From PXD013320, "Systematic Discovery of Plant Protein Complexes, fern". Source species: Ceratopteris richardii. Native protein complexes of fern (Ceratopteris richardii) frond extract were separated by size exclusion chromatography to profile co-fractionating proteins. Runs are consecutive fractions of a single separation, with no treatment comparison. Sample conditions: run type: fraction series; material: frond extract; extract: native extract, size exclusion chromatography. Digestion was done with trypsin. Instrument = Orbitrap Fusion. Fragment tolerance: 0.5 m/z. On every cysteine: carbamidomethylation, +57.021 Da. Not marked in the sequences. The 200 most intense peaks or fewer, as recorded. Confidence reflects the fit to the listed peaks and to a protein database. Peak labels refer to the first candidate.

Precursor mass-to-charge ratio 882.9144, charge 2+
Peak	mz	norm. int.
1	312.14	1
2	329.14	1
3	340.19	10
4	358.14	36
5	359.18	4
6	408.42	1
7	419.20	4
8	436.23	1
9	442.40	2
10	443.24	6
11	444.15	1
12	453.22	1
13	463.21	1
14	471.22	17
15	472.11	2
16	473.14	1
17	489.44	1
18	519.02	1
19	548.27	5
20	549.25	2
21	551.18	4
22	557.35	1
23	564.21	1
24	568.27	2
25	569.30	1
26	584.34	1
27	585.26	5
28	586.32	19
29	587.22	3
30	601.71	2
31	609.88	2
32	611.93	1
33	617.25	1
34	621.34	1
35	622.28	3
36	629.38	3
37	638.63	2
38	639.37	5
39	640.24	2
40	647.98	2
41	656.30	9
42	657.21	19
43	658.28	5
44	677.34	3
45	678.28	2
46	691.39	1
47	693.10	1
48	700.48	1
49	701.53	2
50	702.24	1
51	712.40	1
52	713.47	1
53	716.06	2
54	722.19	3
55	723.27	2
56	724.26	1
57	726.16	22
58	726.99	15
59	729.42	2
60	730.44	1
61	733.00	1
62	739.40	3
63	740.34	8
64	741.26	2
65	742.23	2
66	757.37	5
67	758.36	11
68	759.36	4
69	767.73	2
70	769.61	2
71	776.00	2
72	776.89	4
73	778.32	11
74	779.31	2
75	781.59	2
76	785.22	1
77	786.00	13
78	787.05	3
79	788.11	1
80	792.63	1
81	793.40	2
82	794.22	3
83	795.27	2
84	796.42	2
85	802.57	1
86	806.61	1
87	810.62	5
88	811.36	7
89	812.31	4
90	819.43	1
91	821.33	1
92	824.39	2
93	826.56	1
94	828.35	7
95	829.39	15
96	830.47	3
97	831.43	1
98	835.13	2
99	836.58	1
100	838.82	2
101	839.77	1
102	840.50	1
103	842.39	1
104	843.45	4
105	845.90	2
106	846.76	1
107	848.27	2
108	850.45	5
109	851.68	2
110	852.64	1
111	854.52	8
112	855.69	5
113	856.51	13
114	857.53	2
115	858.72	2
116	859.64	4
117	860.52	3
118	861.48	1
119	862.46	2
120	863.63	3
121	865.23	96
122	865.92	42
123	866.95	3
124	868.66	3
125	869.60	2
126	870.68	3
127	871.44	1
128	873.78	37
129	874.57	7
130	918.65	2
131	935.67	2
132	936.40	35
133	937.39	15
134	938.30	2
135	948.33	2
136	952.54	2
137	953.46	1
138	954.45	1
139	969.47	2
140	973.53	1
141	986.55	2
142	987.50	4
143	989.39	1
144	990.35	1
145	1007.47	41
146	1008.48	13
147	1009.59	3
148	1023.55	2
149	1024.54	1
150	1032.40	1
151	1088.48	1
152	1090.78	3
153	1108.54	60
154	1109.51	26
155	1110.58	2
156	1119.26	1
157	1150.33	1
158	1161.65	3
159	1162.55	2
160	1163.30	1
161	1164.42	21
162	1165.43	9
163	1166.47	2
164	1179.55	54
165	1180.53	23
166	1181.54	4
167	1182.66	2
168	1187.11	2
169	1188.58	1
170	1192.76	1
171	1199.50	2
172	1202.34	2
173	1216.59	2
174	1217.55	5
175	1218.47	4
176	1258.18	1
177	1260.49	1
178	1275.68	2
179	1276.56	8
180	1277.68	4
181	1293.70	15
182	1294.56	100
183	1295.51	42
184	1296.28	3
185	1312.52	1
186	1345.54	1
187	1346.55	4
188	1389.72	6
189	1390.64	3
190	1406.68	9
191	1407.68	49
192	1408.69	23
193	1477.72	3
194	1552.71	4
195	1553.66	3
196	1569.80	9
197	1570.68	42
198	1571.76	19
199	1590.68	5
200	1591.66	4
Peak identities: {"419.20": "y3 +MLR", "548.27": "y4 +E", "677.34": "y5 +E", "778.32": "y6 +T", "936.40": "y8 +GT", "1007.47": "y9 +A", "1108.54": "y10 +T", "1179.55": "y11 +A", "1294.56": "y12 +N(deam)", "1407.68": "y13 +L", "1570.68": "y14 +Y", "786.00": "y14++", "358.14": "b3 +GHY", "471.22": "b4 +L", "586.32": "b5 +N(deam)", "657.21": "b6 +A", "758.36": "b7 +T", "829.39": "b8 +A", "987.50": "b10 +GT", "1217.55": "b12 +TE", "1346.55": "b13 +E", "1477.72": "b14 +M", "1590.68": "b15 +L", "1276.56": "y12-H2O", "1389.72": "y13-H2O", "1552.71": "y14-H2O", "340.19": "b3-H2O", "568.27": "b5-H2O", "639.37": "b6-H2O", "740.34": "b7-H2O", "811.36": "b8-H2O", "443.24": "a4", "629.38": "a6", "873.78": "prec-H2O++", "359.18": "b3 iso1", "472.11": "b4 iso1", "549.25": "y4 iso1", "587.22": "b5 iso1", "658.28": "b6 iso1", "678.28": "y5 iso1", "759.36": "b7 iso1", "779.31": "y6 iso1", "830.47": "b8 iso1", "937.39": "y8 iso1", "1008.48": "y9 iso1", "1109.51": "y10 iso1", "1180.53": "y11 iso1", "1218.47": "b12 iso1", "1277.68": "y12-H2O iso1", "1295.51": "y12 iso1", "1408.69": "y13 iso1", "1571.76": "y14 iso1", "1591.66": "b15 iso1"}
Putative peptide: GHYLN(deam)ATAGTTEEMLR [confident]
Mods: deamidation on N5
Explained intensity: 61%
Bonds covered: 13 of 15
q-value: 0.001
Order taken from the database: G1-H2, G9-T10